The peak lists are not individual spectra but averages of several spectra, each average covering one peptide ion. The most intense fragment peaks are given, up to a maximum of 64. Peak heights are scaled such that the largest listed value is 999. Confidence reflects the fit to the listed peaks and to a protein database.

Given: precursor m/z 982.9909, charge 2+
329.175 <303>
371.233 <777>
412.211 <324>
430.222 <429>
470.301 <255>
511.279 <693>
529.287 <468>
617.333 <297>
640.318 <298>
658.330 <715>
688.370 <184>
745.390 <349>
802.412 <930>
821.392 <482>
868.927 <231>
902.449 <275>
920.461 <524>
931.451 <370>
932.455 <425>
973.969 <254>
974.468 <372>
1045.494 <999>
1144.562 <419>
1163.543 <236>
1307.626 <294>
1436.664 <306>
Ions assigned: 371.233 [y3+ +PVR], 470.301 [y4+ +V], 617.333 [y5+ +M[+15.9949]], 688.370 [y6+ +A], 745.390 [y7+ +G], 802.412 [y8+ +G], 931.451 [y9+ +E], 1045.494 [y10+ +N], 1144.562 [y11+ +V], 1307.626 [y12+ +Y], 1436.664 [y13+ +E], 932.455 [y17++], 329.175 [b3+ +TQV], 430.222 [b4+ +T], 529.287 [b5+ +V], 658.330 [b6+ +E], 821.392 [b7+ +Y], 920.461 [b8+ +V], 1163.543 [b10+ +NE], 412.211 [b4-H2O+], 511.279 [b5-H2O+], 640.318 [b6-H2O+], 902.449 [b8-H2O+], 973.969 [prec-H2O++], 974.468 [prec-NH3++]
ID: TQVTVEYVNEGGAM[+15.9949]VPVR
Conf.: 99%
Alternatives: none
Chemical formula: C84H137N23O29S | Calculated monoisotopic mass: 1963.9673 Da | Intensity explained: 98% | Bond coverage: 14 of 17

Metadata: The sample was taken from Zea mays. Peptides were fragmented with CID.